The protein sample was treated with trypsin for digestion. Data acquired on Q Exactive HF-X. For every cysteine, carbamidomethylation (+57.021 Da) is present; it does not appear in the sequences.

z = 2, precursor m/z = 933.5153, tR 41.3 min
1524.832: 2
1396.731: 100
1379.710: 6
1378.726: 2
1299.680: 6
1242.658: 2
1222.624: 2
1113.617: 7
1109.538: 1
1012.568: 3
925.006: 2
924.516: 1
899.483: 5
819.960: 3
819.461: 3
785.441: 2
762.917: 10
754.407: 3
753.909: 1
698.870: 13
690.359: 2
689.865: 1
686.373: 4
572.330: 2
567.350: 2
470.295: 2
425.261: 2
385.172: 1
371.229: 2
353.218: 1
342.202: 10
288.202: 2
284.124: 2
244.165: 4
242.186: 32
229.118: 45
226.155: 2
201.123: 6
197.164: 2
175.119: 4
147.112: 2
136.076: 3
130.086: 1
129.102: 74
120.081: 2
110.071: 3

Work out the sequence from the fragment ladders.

Precursor m/z 933.5153, charge 2+, neutral mass 1865.016 Da.

Here is the y series, read from the C-terminus and starting from water plus a proton (19.018):
y1 175.119: +156.101 = R
y2 288.202: +113.083 = L/I
y3 425.261: +137.059 = H
y4 572.330: +147.069 = F
y5 686.373: +114.043 = N
y6 785.441: +99.068 = V
y7 899.483: +114.042 = N
y8 1012.568: +113.085 = L/I
y9 1113.617: +101.049 = T
y10 1242.658: +129.041 = E
y11 1299.680: +57.022 = G
y12 1396.731: +97.051 = P
y13 1524.832: +128.101 = K
Last y ion to MH+: 341.19 = a gap of unknown composition

We read the b series from the N-terminus, starting from a proton (1.007):
b2 229.118: +228.111 = perhaps D + L/I, or E + V, or M + P (order unknown)
b3 342.202: +113.084 = L/I
b4 470.295: +128.093 = K
b5 567.350: +97.055 = P

Putting the steps together: <228.111>LKPGETLNVNFHLR. This is not a full sequence. Each L may be isoleucine.

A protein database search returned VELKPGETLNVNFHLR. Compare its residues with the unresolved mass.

VE accounts for the 228.111 gap (calc. 228.111).
The peptide's calculated mass is 1865.016 Da.

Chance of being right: 99%
Explained peaks:
| m/z | ion |
|---|---|
| 110.071 | H immonium |
| 120.081 | F immonium |
| 175.119 | y1 |
| 201.123 | a2 |
| 226.155 | int KP |
| 229.118 | b2 |
| 242.186 | int LK |
| 284.124 | int PGE |
| 288.202 | y2 |
| 342.202 | b3 |
| 353.218 | int ELK-H2O |
| 371.229 | int ELK |
| 385.172 | int PGET |
| 425.261 | y3 |
| 470.295 | b4 |
| 567.350 | b5 |
| 572.330 | y4 |
| 686.373 | y5 |
| 689.865 | y12-H2O²⁺ |
| 690.359 | y12-NH3²⁺ |
| 698.870 | y12²⁺ |
| 753.909 | y13-H2O²⁺ |
| 754.407 | y13-NH3²⁺ |
| 762.917 | y13²⁺ |
| 785.441 | y6 |
| 819.461 | y14²⁺ |
| 819.960 | y14²⁺+i |
| 899.483 | y7 |
| 924.516 | precursor-H2O²⁺ |
| 925.006 | precursor-NH3²⁺ |
| 1012.568 | y8 |
| 1113.617 | y9 |
| 1242.658 | y10 |
| 1299.680 | y11 |
| 1378.726 | y12-H2O |
| 1379.710 | y12-NH3 |
| 1396.731 | y12 |
| 1524.832 | y13 |